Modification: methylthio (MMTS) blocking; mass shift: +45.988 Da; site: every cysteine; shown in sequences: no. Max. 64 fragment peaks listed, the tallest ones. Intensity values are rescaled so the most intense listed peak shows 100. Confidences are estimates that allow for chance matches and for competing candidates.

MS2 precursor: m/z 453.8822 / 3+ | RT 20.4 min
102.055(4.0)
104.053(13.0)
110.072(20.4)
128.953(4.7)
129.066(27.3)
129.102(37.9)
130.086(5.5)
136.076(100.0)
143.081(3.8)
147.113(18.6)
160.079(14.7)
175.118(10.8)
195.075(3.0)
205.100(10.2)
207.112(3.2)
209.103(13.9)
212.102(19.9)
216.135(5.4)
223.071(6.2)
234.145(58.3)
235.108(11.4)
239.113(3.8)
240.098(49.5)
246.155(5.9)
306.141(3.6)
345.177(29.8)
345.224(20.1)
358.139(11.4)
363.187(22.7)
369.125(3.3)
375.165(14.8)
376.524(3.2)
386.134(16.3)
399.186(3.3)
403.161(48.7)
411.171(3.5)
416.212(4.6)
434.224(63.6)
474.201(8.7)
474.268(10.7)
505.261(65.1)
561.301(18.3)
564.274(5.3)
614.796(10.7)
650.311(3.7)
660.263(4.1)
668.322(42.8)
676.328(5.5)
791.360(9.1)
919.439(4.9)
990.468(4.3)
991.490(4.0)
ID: MTHAKDDSEVAR
Confidence: near certain
Not ruled out: none
Modified residues: none | Chemical formula: C54H90N18O21S | Mass error: -0.1 ppm | Intensity explained: 17% | Backbone bonds with an ion: 11 of 11 | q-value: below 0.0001 | Source protein: External NADH-ubiquinone oxidoreductase 1, mitochondrial (NDE1, P40215) | Residues: 463-474
Peak labels: 102.055 Imm-E; 104.053 Imm-M; 110.072 Imm-H; 175.118 y1; 205.100 a2; 246.155 y2; 345.224 y3; 474.268 y4; 561.301 y5; 564.274 y10++; 614.796 y11++; 676.328 y6; 791.360 y7; 919.439 y8; 990.468 y9

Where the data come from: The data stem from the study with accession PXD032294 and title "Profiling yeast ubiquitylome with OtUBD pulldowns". The origin of the sample is Saccharomyces cerevisiae. Experimental condition: material: whole cell lysate, affinity pulldown eluate; medium: YPD; time: mid-exponential phase. Proteins were subjected to digestion with trypsin. Run on Q Exactive.